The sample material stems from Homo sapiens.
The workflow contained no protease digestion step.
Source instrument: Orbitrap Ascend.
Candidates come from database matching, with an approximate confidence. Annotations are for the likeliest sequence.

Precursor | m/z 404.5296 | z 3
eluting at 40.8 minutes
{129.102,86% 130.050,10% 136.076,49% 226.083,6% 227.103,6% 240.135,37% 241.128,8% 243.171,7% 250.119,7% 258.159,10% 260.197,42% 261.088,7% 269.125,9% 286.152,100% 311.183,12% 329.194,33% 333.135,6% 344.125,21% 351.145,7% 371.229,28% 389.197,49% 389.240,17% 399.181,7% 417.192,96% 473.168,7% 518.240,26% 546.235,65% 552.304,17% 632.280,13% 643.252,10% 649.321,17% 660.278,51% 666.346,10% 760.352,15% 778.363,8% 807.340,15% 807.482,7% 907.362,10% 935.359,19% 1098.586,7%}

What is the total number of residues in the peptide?
9 residues in total.

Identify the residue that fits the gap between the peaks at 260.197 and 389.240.
The gap amounts to 129.043; the matching residue is glutamate (E) at residue mass 129.043.

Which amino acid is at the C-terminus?
Leucine or isoleucine, i.e. L/I.

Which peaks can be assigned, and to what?
260.197: y2+ +KI; 389.240: y3+ +E; 552.304: y4+ +Y; 666.346: y5+ +N; 286.152: b2+ +RE; 417.192: b3+ +M; 546.235: b4+ +E; 660.278: b5+ +N; 243.171: y2-NH3+; 371.229: y3-H2O+; 649.321: y5-NH3+; 778.363: y6-NH3+; 269.125: b2-NH3+; 399.181: b3-H2O+; 643.252: b5-NH3+; 935.359: b7-NH3+; 258.159: a2+; 389.197: a3+; 518.240: a4+; 632.280: a5+; 136.076: imm(Y)

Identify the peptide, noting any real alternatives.
REMENYEKI
Estimated confidence: secure

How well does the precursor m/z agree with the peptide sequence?
Since the calculated m/z is 404.5290, the error works out to +1.4 ppm.

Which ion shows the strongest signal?
m/z 286.152 is identified as b2+, representing the first 2 residues (RE), charge 1+.

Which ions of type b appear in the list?
b2, b3, b4 and b5.

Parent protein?
THO complex subunit 7 (THOC7, Q6I9Y2), residues 76 to 84.